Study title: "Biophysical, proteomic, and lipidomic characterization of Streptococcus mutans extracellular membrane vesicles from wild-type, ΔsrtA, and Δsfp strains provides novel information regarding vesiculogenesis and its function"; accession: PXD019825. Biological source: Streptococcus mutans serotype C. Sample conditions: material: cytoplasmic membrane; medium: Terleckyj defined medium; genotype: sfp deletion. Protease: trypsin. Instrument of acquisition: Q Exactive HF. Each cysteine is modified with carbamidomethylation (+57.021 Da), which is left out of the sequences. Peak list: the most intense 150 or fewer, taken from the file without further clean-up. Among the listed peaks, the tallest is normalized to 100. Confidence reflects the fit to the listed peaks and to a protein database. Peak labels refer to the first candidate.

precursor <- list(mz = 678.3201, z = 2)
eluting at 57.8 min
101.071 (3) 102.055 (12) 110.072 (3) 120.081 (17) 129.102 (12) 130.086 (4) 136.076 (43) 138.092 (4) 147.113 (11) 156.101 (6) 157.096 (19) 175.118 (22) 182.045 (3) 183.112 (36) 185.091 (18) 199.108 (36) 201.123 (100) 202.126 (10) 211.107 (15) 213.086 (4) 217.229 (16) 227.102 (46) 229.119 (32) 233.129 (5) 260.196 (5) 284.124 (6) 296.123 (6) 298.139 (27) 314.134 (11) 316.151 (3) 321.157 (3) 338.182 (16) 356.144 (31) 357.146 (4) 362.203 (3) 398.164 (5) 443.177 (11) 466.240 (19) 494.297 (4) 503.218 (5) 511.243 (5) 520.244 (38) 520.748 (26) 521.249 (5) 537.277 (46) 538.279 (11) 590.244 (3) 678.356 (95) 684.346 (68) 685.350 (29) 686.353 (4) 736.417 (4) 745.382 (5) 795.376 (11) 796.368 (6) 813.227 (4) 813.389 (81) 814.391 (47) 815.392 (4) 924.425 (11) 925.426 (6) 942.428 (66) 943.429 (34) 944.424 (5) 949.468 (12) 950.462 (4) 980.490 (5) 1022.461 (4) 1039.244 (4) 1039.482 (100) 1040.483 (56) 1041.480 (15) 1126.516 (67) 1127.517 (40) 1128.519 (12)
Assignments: 101.07 immonium Q; 102.06 a1; 120.08 immonium F; 136.08 immonium Y; 157.10 SP-CO internal; 175.12 y1; 185.09 SP internal; 199.11 PE-CO internal; 201.12 a2; 202.13 a2 iso1; 211.11 b2-H2O; 227.10 PE internal; 229.12 b2; 296.12 SPE-H2O internal; 298.14 b3-H2O; 314.13 SPE internal; 316.15 b3; 321.16 y2-NH3; 338.18 y2; 356.14 PEE internal; 357.15 PEE internal iso1; 443.18 SPEE internal; 466.24 y3; 511.24 y8-H2O^2+; 520.24 y8^2+; 520.75 y8^2+ iso1; 521.25 y8^2+ iso2; 537.28 y4; 538.28 y4 iso1; 684.35 y5; 685.35 y5 iso1; 686.35 y5 iso2; 795.38 y6-H2O; 796.37 y6-NH3; 813.39 y6; 814.39 y6 iso1; 815.39 y6 iso2; 924.43 y7-H2O; 925.43 y7-H2O iso1; 942.43 y7; 943.43 y7 iso1; 1022.46 y8-NH3; 1039.48 y8; 1040.48 y8 iso1; 1041.48 y8 iso2; 1126.52 y9; 1127.52 y9 iso1; 1128.52 y9 iso2
Likeliest peptide: EVSPEEFAQYR at M+1
ID confidence: strong
Next best: LDM(ox)DEEIAYIK (very weak)
Formula: C60H87N15O21
Calculated mass: 1353.6201 Da
Observed mass: 1354.626 Da (M+1 peak)
Order taken from the database: E1-V2